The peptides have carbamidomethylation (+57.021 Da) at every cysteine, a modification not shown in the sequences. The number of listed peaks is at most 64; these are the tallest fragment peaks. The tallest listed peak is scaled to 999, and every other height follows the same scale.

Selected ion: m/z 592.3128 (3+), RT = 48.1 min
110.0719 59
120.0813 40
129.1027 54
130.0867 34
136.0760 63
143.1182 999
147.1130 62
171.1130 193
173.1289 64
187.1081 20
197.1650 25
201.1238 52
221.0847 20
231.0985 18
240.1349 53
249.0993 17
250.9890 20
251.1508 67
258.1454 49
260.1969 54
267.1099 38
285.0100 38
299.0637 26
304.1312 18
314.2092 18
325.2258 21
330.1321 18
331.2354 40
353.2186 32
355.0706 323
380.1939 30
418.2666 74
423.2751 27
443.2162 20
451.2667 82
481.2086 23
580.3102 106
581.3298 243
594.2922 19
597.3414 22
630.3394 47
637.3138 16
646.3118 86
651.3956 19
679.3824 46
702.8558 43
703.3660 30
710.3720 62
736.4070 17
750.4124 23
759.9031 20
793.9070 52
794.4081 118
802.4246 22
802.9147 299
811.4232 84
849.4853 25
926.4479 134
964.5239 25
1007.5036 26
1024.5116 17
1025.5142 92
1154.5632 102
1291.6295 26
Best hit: GISLLHEVDTQ[Deamidated]YSALK, probability 0.99
Chemical formula: C79H127N19O27; Theoretical neutral mass: 1773.9149 Da; Share of listed intensity explained: 74%; Bonds covered: 14 of 15; Protein: Cerebellar degeneration-related protein 2 (CDR2, Q01850); Position in protein: 342-357; Neutral mass: 1773.917 Da; Order taken from the database: G1-I2
Interpreted peaks: 110.0719 imm(H); 129.1027 y1-H2O; 130.0867 y1-NH3; 136.0760 imm(Y); 143.1182 a2; 147.1130 y1; 171.1130 b2; 201.1238 y4-NH3++; 231.0985 internal TQ[Deamidated]; 240.1349 b3-H2O; 249.0993 internal HE-H2O; 251.1508 internal LH; 258.1454 b3; 260.1969 y2; 267.1099 internal HE; 314.2092 y3-NH3; 331.2354 y3; 353.2186 b4-H2O; 380.1939 internal LHE; 418.2666 y4; 451.2667 internal SLLH; 481.2086 internal HEVD; 581.3298 y5; 637.3138 y11-H2O++; 646.3118 y11++; 702.8558 y12++; 710.3720 y6; 750.4124 b7; 793.9070 y14-H2O++; 802.9147 y14++; 811.4232 y7; 849.4853 b8; 926.4479 y8; 1007.5036 y9-H2O; 1025.5142 y9; 1154.5632 y10; 1291.6295 y11

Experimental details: Species: Homo sapiens. Cleaved with trypsin. Precursor fragmentation: HCD.